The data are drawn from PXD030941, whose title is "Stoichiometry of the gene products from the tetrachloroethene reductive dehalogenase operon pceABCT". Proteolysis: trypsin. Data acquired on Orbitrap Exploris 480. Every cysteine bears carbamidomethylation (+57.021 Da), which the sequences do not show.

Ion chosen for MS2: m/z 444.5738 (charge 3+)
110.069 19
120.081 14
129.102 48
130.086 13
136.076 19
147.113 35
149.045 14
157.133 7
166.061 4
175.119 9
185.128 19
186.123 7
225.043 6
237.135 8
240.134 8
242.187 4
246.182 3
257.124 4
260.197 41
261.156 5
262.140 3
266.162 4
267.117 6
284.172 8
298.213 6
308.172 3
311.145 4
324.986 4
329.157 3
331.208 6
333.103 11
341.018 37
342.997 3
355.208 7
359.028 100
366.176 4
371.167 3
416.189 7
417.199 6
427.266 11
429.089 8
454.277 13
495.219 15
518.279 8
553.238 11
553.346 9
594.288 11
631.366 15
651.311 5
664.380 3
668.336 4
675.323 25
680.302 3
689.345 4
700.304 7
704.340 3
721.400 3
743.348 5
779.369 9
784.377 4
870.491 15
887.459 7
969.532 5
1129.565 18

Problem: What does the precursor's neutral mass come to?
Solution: From (m/z − 1.00728) × 3 we get 1330.700 Da.

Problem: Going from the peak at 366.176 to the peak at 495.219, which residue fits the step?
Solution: Spacing 129.043 -> glutamate (E), residue mass 129.043.

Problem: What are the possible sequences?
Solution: VHEEVGQVVAHK - 99%

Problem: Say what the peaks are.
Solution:
mz,ion
110.07,Imm-H
129.10,y1-H2O
130.09,y1-NH3
147.11,y1
237.14,b2
266.16,y2-H2O
284.17,y2
308.17,internal VAH
355.21,y3
366.18,b3
454.28,y4
495.22,b4
553.35,y5
594.29,b5
651.31,b6
664.38,y6-NH3
721.40,y7-NH3
779.37,b7

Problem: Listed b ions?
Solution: b2, b3, b4, b5, b6 and b7.

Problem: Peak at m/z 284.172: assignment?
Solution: m/z 284.172 is assigned as y2, that is, the last 2 residues (HK), charge 1+.

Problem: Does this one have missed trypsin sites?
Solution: Zero.

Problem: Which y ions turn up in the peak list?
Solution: y1, y2, y3, y4 and y5.